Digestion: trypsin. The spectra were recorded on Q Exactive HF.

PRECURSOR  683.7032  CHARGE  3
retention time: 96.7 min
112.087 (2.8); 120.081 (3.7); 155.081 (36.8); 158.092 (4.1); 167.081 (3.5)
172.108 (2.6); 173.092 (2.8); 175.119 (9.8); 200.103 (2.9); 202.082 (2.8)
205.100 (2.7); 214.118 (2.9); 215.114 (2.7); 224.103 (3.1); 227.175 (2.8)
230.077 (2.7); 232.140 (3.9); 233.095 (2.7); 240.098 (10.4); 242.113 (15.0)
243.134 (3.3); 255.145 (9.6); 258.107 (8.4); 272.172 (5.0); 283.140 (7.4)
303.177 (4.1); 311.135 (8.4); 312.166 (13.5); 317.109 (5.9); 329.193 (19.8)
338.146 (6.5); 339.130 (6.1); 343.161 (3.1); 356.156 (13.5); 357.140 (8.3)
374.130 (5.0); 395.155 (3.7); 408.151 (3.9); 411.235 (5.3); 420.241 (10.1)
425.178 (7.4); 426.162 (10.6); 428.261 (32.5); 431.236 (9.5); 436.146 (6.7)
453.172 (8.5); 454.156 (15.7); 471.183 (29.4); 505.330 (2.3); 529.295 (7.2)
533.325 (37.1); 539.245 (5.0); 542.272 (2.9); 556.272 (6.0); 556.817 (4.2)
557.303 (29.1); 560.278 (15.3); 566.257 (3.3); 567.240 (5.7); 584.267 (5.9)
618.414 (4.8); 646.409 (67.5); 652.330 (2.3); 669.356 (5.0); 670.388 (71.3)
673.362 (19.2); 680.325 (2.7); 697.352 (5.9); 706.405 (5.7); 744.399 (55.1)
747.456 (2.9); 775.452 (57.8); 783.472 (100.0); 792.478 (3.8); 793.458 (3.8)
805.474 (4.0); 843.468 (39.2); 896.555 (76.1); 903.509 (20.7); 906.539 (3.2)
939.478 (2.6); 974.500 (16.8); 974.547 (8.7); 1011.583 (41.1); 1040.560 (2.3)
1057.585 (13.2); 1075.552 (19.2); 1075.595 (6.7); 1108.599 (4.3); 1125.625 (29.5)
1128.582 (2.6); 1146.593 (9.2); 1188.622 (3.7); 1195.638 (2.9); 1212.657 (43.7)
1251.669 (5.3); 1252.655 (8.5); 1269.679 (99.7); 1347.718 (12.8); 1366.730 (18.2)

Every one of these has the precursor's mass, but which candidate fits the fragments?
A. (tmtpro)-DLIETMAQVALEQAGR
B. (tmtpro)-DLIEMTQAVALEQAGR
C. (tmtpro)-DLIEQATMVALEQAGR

C - (tmtpro)-DLIEQATMVALEQAGR.

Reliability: confident, 99%
Marked peaks: imm(R-NH3) at 112.09, y1-NH3 at 158.09, y1 at 175.12, y2-NH3 at 215.11, y2 at 232.14, y3 at 303.18, b1 at 420.24, y4 at 431.24, a2 at 505.33, b2 at 533.33, y5-H2O at 542.27, y5 at 560.28, a3 at 618.41, b3 at 646.41, y6 at 673.36, y7 at 744.40, a4 at 747.46, b4 at 775.45, y8 at 843.47, b5 at 903.51, y9 at 974.50, b6 at 974.55, b7-H2O at 1057.59, y10 at 1075.55, b7 at 1075.60, y11-H2O at 1128.58, y11 at 1146.59, b8-H2O at 1188.62